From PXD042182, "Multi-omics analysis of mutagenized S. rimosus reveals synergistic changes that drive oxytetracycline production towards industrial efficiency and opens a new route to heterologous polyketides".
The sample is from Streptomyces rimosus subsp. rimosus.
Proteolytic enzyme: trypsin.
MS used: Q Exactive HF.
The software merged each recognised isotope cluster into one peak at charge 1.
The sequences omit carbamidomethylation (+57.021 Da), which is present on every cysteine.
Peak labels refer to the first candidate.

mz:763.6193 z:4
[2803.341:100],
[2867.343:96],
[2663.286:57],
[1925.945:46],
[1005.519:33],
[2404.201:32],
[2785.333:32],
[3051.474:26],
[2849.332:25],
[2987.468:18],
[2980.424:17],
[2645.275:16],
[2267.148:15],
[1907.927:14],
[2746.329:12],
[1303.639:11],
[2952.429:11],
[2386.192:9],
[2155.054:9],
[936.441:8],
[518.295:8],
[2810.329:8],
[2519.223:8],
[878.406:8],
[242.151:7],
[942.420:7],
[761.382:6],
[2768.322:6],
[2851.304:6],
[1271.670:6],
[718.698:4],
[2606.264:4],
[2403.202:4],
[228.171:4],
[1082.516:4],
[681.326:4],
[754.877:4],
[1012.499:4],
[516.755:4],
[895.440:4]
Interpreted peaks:
ion	m/z
y(4)	518.295
y(6) +QD	761.382
y(8) 2+ +RD	516.755
y(10) +RD	1303.639
y(16)	1925.945
y(18) 3+ +LD	718.698
y(19) +L	2267.148
y(20) +H	2404.201
y(21) +D	2519.223
y(22) +S	2606.264
y(23) +G	2663.286
y(24) +M[+15.9949]	2810.329
y(25) +G	2867.343
y(26) +I	2980.424
b(3) +AIG	242.151
y(16)-H2O	1907.927
y(20)-H2O	2386.192
y(23)-H2O	2645.275
y(24)-CH4SO	2746.329
y(25)-CH4SO	2803.341
y(25)-H2O	2849.332
parent	3051.474
Proposed peptide: AIGM[+15.9949]GSDHLLDHLLSGDRDRDQDETIR
Confidence in the match: 99%
Modifications: oxidation on M4 | Formula: C124H203N41O47S | Calculated monoisotopic mass: 3050.4476 Da | Mass error: +0.2 ppm | Share of listed intensity explained: 76% | Cleavages seen: 14 of 26 | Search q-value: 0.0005 | From protein: Phosphoglycolate phosphatase (gph1, A0ABY3YVZ8) | Location: 45-71 | Organism: Streptomyces rimosus | Precursor neutral mass: 3050.448 Da | Residues the ladder does not order: L10-D11, H12-D17, R18-D19, R20-D21, Q22-D23, E24-R27